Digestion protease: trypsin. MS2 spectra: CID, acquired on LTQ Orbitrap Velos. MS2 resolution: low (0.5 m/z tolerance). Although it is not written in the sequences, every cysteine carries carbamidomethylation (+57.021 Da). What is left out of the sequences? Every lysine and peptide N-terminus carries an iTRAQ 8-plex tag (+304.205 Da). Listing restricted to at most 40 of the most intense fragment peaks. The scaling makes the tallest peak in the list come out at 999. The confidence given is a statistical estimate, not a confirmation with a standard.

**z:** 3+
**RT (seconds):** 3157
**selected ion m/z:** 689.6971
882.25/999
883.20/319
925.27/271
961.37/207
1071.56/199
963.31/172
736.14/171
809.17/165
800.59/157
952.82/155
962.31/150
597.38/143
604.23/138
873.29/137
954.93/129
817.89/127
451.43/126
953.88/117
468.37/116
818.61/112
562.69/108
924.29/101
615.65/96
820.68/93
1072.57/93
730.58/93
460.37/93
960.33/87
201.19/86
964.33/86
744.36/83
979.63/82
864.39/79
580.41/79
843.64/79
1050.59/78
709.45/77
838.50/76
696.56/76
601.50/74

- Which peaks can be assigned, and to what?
  y(1) at 451.43; b(1) at 468.37; y(2) at 580.41; b(2) at 597.38; b(7)++ at 615.65; b(3) at 696.56; y(3) at 709.45; y(9)++ at 736.14; b(9)++ at 744.36; b(10)++ at 809.17; y(4) at 838.50; b(4) at 843.64; y(6)-H2O at 1050.59

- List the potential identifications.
  YEVFRTEEEEK (very strong)

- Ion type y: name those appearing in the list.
  y1, y2, y3, y4 and y9.

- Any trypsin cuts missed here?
  1 left uncut: after R5.

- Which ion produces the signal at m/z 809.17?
  The peak at m/z 809.17 comes from b(10)++, that is, the first 10 residues (YEVFRTEEEE), charge 2+.